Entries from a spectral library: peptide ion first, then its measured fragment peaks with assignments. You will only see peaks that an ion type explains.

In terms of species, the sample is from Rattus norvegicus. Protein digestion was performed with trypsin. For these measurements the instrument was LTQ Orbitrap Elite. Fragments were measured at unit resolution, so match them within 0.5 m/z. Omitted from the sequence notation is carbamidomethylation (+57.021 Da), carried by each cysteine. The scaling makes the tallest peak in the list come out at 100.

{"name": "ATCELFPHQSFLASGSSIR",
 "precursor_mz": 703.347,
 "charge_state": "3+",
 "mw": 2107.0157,
 "mass": [462.23,519.29,606.32,607.35,636.48,645.63,677.37,678.40,716.51,722.34,751.81,767.61,790.41,791.44,795.63,824.12,888.75,968.71,1024.53,1152.66],
 "relInt": [11,26,43,13,8,77,45,11,8,8,8,100,23,9,15,43,32,40,10,8],
 "assignment": ["y4","y5","y6","y6 13C","y12-H2O++","y12++","y7","y7 13C","b12++","b6","b13++","y14++","y8","y8 13C","b14++","y15++ or b15++","y16++","y17++","y10","y11"]}
How sure: 0.99

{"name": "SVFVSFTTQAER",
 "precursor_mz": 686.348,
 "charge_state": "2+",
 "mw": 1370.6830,
 "mass": [304.16,334.14,405.24,415.25,433.10,502.30,503.27,520.11,584.35,593.32,604.31,649.34,705.35,768.34,851.41,852.43,921.46,939.47,979.53,997.49,1020.61,1038.56,1068.55,1185.64,1197.64],
 "relInt": [6,21,7,5,13,6,18,10,23,37,33,18,45,8,7,44,17,100,6,8,10,22,10,15,5],
 "assignment": ["y2","b3","a4","b4-H2O","b4","b5-H2O","y4","y9++ or b5","y10-H2O++","y10++","y5","b6-H2O","y6","b7","b8-H2O","y7","y8-H2O","y8","b9-H2O","b9","y9-H2O","y9","b10","y10","b11"]}
How sure: 0.99

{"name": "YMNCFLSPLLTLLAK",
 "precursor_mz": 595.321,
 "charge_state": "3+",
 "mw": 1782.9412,
 "mass": [267.11,295.16,331.33,425.94,434.96,444.49,449.88,458.88,478.48,498.43,507.40,545.41,546.41,563.91,569.22,658.53,659.54,716.30,717.36,718.62,736.69,771.62,772.56,784.22,829.38,830.41,868.68,869.66,898.43,899.41,900.44,916.46,917.42,955.66,956.78,1126.58],
 "relInt": [4,3,2,4,100,6,4,23,37,8,3,17,4,4,2,32,7,16,5,5,18,12,3,5,20,7,33,9,12,14,3,15,5,11,2,3],
 "assignment": ["a2","b2","y3","y8-H2O++","y8++","y4","b7-H2O++","b7++","y9++","b8-H2O++","b8++","y5","y5 13C","b9++","b4","y6","y6 13C","b5","b5 13C","b12-H2O++","y13-H2O++","y7","y7 13C","b13++","b6","b6 13C","y8","y8 13C","b7-H2O","b7-NH3","b7-NH3 13C","b7","b7 13C","y9","y9 13C","b9"]}
How sure: 0.99

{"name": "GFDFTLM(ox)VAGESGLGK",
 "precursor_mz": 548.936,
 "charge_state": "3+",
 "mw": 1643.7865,
 "mass": [320.28,359.87,374.26,409.36,461.22,462.28,464.33,482.74,499.75,590.01,593.23,636.33,647.44,648.42,663.46,681.40,712.01,718.47,721.05,794.34,817.54,828.44,927.50],
 "relInt": [6,7,5,5,14,5,9,21,26,23,11,6,100,5,24,14,9,25,40,10,12,14,20],
 "assignment": ["b3","y8++","y4","y9++","y5","y5 13C","b8++","y10++","b9++","y12++","b11++","b12++","y7","y7 13C","y13++ or b6-H2O","b6","y14-H2O++","y8","y14++","y15++","y9","b7","b8"]}
How sure: 0.99